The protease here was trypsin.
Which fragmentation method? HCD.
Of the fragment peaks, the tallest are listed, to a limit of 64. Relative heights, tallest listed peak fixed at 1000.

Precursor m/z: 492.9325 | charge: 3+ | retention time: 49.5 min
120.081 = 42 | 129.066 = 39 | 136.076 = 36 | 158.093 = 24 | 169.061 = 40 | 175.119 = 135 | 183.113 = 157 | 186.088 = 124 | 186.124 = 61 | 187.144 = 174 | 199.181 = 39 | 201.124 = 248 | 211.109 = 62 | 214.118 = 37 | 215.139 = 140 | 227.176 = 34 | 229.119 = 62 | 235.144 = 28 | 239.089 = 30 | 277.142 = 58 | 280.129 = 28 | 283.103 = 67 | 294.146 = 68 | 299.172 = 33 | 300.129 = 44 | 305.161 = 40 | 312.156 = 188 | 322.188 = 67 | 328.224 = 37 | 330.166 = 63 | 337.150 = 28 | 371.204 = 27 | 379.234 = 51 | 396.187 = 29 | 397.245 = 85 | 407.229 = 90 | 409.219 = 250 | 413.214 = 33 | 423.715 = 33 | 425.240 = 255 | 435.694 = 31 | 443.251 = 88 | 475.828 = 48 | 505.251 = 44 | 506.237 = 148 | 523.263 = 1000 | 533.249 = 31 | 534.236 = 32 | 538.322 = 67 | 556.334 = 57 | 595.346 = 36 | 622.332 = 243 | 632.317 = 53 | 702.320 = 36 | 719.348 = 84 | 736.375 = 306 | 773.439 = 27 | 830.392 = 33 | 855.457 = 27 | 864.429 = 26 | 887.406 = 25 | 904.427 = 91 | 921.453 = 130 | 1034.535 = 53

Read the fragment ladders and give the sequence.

Charge 3+ and m/z 492.9325 put the neutral mass of the precursor at 1475.776 Da.

y ladder, starting at 19.018 for water plus a proton, read from the C-terminus:
y1 175.119: +156.101 = R
y2 322.188: +147.069 = F
y3 409.219: +87.031 = S
y4 523.263: +114.044 = N
y5 622.332: +99.069 = V
y6 736.375: +114.043 = N
y7 864.429: +128.054 = Q
y8 921.453: +57.024 = G
y9 1034.535: +113.082 = L/I
Beyond the last y ion, up to the whole peptide (MH+): 442.25 = a gap that this step does not resolve

From the N-terminus, the b series, with one proton (1.007) as its origin:
b2 229.119: +228.112 = a gap (could be D + L/I, or E + V, or M + P, in either order)
b3 330.166: +101.047 = T
b4 443.251: +113.085 = L/I
b5 556.334: +113.083 = L/I
b? 855.457: +299.123 = a gap that this step does not resolve

These steps get as far as <gap 228.112>TLLGQNVNSFR, leaving the gaps open. Read L as L or I.

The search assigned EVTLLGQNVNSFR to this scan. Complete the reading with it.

228.112 = EV (calculated 228.111)
Its calculated mass is 1475.773 Da, and the precursor gives 1475.776.

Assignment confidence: 99%
Ions assigned: 175.119 (y1), 322.188 (y2), 409.219 (y3), 523.263 (y4), 622.332 (y5), 736.375 (y6), 864.429 (y7), 921.453 (y8), 1034.535 (y9), 229.119 (b2), 330.166 (b3), 443.251 (b4), 556.334 (b5), 855.457 (b8), 158.093 (y1-17), 305.161 (y2-17), 505.251 (y4-18), 506.237 (y4-17), 719.348 (y6-17), 423.715 (y7-18^2+), 904.427 (y8-17), 211.109 (b2-18), 312.156 (b3-18), 425.240 (b4-18), 538.322 (b5-18), 595.346 (b6-18), 201.124 (a2), 186.088 (int GQ), 186.124 (int NV-28), 187.144 (int TL-28), 199.181 (int LL-28), 214.118 (int NV), 215.139 (int TL), 227.176 (int LL), 299.172 (int LGQ), 300.129 (int GQN), 328.224 (int TLL), 413.214 (int LGQN), 120.081 (imm F)